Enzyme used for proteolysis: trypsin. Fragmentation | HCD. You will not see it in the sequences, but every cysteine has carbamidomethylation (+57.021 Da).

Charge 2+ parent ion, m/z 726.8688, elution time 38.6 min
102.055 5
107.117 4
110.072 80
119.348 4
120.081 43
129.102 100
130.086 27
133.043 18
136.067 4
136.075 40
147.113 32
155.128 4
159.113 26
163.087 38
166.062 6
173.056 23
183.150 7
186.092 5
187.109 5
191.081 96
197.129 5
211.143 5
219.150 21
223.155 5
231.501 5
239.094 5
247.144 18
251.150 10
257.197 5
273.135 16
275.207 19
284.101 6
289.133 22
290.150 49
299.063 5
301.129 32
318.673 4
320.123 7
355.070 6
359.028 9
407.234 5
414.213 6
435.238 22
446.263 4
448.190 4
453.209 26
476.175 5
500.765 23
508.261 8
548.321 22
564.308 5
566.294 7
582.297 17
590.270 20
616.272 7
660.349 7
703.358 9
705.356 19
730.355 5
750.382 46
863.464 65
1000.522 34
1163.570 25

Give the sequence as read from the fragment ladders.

Precursor at m/z 726.8688 and 2+, hence neutral mass 1451.723 Da.

Starting from water plus a proton (19.018), the y series reads from the C-terminus:
y1 147.113: +128.095 = K
y2 275.207: +128.094 = K
y3 435.238: +160.031 = C(+57.02)
y4 548.321: +113.083 = L/I
y6 750.382: +202.061 = a gap that could be A + M, or D + S
y7 863.464: +113.082 = L/I
y8 1000.522: +137.058 = H
What is left from the last y ion to MH+: 452.21 = a stretch of undetermined residues

Here is the b series, read from the N-terminus and starting from a proton (1.007):
b1 191.081: +190.074 = F with the terminal +43.01
b2 290.150: +99.069 = V
b3 453.209: +163.059 = Y
b4 590.270: +137.061 = H
b5 703.358: +113.088 = L/I

From these steps alone: [Carbamyl]-FVYHL<202.061>LCKK. Leu and Ile weigh the same, so both are written L.

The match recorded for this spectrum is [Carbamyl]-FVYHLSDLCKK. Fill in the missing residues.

SD weighs 202.059, for the gap of 202.061.
Total: 1451.723 Da calculated, 1451.723 Da from the precursor.

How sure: near certain, 99%
Matched peaks:
110.072 imm(H)
120.081 imm(F)
129.102 y1-H2O+
130.086 y1-NH3+
133.043 imm(C(cam))
136.075 imm(Y)
147.113 y1+
163.087 a1+
191.081 b1+
223.155 int(HL-CO)
251.150 int(HL)
257.197 y2-H2O+
273.135 int(YH-CO)
275.207 y2+
289.133 int(CK)
290.150 b2+
301.129 int(YH)
414.213 int(YHL)
435.238 y3+
453.209 b3+
500.765 y8++
548.321 y4+
582.297 y9++
590.270 b4+
703.358 b5+
750.382 y6+
863.464 y7+
1000.522 y8+